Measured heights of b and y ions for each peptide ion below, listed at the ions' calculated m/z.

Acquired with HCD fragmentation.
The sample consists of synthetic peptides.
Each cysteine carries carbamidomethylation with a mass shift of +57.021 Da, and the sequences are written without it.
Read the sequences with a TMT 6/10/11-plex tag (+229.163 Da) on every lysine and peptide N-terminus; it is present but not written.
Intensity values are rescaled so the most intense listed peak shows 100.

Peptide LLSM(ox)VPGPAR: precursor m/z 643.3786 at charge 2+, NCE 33
[
175.119:53 "y(1)"
246.156:1 "y(2)"
343.209:6 "y(3)"
343.254:100 "b(1)"
400.230:5 "y(4)"
456.338:45 "b(2)"
497.283:52 "y(5)"
543.370:18 "b(3)"
596.352:15 "y(6)"
690.406:19 "b(4)"
743.387:3 "y(7)"
789.474:27 "b(5)"
830.419:10 "y(8)"
943.503:18 "y(9)"
1111.638:3 "b(9)"
]

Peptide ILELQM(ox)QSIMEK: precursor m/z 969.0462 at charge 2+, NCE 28
[
343.254:100 "b(1)"
376.276:100 "y(1)"
456.338:75 "b(2)"
505.318:50 "y(2)"
585.381:100 "b(3)"
636.359:75 "y(3)"
698.465:75 "b(4)"
826.524:50 "b(5)"
836.475:50 "y(5)"
964.534:25 "y(6)"
]

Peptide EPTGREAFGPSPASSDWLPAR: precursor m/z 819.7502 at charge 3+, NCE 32
[
175.119:20 "y(1)"
246.156:1 "y(2)"
343.209:18 "y(3)"
359.213:50 "b(1)"
385.722:7 "b(5)^2"
450.243:5 "b(6)^2"
456.293:4 "y(4)"
485.761:4 "b(7)^2"
550.280:13 "y(10)^2"
557.313:2 "b(3)"
559.296:5 "b(8)^2"
587.806:9 "b(9)^2"
614.335:1 "b(4)"
636.333:4 "b(10)^2"
642.372:80 "y(5)"
670.833:5 "y(13)^2"
679.849:17 "b(11)^2"
757.399:3 "y(6)"
763.894:7 "b(13)^2"
807.410:4 "b(14)^2"
844.431:5 "y(7)"
850.926:2 "b(15)^2"
908.439:100 "b(16)^2"
931.463:7 "y(8)"
950.969:1 "y(18)^2"
1001.492:16 "y(19)^2"
1002.500:7 "y(9)"
1050.019:33 "y(20)^2"
1058.021:17 "b(18)^2"
1099.553:12 "y(10)"
1106.547:1 "b(19)^2"
1117.584:2 "b(8)"
1142.066:5 "b(20)^2"
1186.585:2 "y(11)"
1283.638:4 "y(12)"
1340.659:5 "y(13)"
1358.690:1 "b(11)"
1487.728:1 "y(14)"
]